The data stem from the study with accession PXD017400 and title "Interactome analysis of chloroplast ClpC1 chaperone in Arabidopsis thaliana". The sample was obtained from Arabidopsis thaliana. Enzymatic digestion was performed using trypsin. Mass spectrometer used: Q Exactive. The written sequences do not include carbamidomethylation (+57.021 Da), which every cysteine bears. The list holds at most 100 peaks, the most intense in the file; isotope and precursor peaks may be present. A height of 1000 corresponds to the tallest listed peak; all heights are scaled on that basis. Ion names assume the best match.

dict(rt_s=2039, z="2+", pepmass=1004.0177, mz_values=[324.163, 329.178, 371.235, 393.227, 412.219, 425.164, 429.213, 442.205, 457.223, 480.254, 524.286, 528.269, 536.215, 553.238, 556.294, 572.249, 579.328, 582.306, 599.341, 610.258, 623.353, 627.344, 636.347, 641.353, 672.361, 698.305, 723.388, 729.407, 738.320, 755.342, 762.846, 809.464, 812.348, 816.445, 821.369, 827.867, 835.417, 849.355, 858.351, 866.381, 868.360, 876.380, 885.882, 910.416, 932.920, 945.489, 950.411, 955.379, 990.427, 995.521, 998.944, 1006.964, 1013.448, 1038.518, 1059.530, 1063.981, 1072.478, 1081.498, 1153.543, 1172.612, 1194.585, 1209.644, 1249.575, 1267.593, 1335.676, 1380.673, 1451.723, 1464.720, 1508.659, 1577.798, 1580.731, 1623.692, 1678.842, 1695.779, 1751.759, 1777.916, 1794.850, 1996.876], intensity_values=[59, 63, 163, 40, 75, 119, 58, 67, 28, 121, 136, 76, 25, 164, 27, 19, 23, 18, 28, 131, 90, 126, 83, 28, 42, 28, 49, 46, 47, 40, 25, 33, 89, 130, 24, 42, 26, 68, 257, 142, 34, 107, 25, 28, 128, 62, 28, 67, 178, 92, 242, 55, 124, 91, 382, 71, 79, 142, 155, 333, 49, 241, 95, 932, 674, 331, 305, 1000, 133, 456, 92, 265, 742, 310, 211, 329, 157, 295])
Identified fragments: 329.18 [b3], 371.24 [y3], 412.22 [b4-H2O], 672.36 [b6], 729.41 [y7], 816.45 [y8], 835.42 [b7], 945.49 [y9], 995.52 [p-NH3(2+)], 1059.53 [y10], 1172.61 [y11], 1335.68 [y12], 1464.72 [y13], 1577.80 [y14], 1678.84 [y15], 1777.92 [y16]
Potential peptides:
1. TQVTIEYINESGAMVPVR - 99%
Mass error: +3.3 ppm
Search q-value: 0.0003
Protein match: S-adenosylmethionine synthase 4 (METK4, Q9LUT2)
Protein positions: 170-187
Observed mass: 2006.021 Da
Residues whose order the peaks leave open: T1-Q2, G12-V15, P16-R18